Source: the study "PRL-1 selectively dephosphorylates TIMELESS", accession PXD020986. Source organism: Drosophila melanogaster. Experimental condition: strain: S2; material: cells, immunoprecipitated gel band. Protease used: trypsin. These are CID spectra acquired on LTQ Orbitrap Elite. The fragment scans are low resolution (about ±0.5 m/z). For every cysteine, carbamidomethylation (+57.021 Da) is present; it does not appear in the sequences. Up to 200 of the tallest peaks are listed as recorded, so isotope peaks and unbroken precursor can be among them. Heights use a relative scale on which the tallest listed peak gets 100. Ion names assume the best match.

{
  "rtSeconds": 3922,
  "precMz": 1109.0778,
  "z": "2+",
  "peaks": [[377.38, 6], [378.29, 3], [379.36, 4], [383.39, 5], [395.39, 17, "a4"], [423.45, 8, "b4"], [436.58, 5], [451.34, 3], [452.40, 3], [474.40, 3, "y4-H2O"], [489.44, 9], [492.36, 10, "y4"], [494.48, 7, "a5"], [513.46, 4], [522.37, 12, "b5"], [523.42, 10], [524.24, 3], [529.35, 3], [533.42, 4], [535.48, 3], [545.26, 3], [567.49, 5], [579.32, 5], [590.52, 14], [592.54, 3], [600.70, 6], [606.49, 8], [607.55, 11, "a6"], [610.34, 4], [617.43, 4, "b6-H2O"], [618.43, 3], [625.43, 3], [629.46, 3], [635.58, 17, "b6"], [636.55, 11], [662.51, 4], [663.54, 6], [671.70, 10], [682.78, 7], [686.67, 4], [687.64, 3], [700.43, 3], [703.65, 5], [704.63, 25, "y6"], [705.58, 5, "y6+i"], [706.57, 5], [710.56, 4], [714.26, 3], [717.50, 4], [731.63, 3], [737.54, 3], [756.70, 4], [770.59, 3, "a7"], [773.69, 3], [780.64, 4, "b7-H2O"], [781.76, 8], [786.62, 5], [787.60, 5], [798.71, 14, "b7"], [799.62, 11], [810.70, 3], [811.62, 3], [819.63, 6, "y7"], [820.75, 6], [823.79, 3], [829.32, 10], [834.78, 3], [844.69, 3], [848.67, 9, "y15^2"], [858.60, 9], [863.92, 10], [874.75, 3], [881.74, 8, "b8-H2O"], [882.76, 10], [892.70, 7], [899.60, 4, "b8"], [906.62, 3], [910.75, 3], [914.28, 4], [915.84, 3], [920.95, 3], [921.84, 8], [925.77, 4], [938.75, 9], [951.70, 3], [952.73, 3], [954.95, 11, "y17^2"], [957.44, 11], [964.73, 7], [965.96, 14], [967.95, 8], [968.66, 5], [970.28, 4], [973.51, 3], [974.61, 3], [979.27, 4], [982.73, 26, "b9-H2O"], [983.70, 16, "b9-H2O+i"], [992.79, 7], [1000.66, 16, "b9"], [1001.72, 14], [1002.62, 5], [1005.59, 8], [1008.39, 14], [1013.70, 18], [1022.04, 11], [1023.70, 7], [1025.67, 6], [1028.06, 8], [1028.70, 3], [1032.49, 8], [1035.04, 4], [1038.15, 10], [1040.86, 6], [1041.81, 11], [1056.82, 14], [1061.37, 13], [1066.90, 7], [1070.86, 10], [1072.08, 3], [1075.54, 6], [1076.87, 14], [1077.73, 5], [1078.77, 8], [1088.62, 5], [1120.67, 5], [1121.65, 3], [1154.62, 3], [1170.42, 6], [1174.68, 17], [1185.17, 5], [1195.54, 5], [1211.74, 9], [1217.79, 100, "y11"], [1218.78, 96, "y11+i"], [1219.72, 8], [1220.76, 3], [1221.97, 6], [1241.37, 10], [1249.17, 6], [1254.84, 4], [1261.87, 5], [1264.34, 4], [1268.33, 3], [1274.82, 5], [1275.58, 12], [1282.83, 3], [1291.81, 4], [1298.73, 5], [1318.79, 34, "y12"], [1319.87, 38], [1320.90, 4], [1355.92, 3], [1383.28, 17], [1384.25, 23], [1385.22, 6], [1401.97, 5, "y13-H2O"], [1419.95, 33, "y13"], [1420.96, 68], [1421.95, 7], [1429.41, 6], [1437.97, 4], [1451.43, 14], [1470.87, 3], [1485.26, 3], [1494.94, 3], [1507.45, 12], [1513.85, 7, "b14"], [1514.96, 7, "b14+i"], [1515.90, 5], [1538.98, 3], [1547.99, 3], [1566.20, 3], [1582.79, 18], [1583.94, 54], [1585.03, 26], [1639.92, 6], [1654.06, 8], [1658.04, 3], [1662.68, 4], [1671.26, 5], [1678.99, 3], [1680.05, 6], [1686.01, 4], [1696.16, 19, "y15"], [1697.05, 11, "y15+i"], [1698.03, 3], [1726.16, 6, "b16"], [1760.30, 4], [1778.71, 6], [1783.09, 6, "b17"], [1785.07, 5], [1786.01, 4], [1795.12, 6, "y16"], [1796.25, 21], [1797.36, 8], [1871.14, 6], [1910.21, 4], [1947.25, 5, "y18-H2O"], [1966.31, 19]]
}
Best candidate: HDGIVLYTTPSITDVLGYPR
Reliability: confident, 99%
Modifications: none
Formula: C101H157N25O31
Calculated monoisotopic mass: 2216.1477 Da
Intensity explained: 32%
Protein: Period circadian protein (per, P07663)
Protein positions: 247-266
Neutral mass: 2216.141 Da